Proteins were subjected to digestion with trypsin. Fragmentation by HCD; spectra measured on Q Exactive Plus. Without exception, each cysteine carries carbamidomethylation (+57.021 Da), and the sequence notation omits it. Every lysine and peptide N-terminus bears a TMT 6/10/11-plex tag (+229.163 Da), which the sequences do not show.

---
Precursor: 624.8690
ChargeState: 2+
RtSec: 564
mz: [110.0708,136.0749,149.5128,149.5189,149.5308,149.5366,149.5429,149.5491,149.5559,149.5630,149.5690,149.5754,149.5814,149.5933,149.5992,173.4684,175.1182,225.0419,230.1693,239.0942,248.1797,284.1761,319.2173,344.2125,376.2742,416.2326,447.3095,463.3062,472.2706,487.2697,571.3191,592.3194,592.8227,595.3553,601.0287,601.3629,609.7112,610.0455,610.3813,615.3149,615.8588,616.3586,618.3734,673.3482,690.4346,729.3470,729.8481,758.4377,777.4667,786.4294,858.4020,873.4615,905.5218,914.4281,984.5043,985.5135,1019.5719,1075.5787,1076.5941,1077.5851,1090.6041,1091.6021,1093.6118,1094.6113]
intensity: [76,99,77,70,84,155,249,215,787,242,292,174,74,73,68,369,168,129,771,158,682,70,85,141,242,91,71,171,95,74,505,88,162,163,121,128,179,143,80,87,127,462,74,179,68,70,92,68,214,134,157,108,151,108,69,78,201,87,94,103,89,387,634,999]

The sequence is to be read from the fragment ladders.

The precursor at m/z 624.8690 with charge 2+ has a neutral mass of 1247.723 Da.

y series, C-terminal residue first, counted from water plus a proton (19.018):
y1 376.2742: +357.2564 = K(+229.16)
y2 463.3062: +87.0320 = S
y4 690.4346: +227.1284 = possibly A + R, or L/I + N, or Q + V (order not shown)
y5 777.4667: +87.0321 = S
y6 905.5218: +128.0551 = Q
From the last y ion to the intact peptide (MH+): 343.21 = N with the terminal +229.16

b series (read from the N-terminus; start 1.007, a proton):
b1 344.2125: +343.2052 = N with the terminal +229.16
b2 472.2706: +128.0581 = Q
b4 673.3482: +201.0776 = possibly N + S (order not shown)
b5 786.4294: +113.0812 = L/I
b6 873.4615: +87.0321 = S
Difference between MH+ less water and the last b ion: 357.26 = K(+229.16)

From b 673.3482, y 690.4346 and the neutral mass: 114.04 = N

The peptide assignment is NQSNISK, for which the calculated mass is 1247.724 Da. The mass differences alone cannot distinguish L from I.

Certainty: confident, 99%
Ions assigned: 230.1693 = whole tag | 616.3586 = p-NH3++ | 376.2742 = y(1) | 777.4667 = y(5) | 673.3482 = b(4) | 463.3062 = y(2) | 905.5218 = y(6) | 344.2125 = b(1) | 786.4294 = b(5) | 615.8588 = p-H2O++ | 873.4615 = b(6) | 472.2706 = b(2) | 690.4346 = y(4) | 758.4377 = a(5)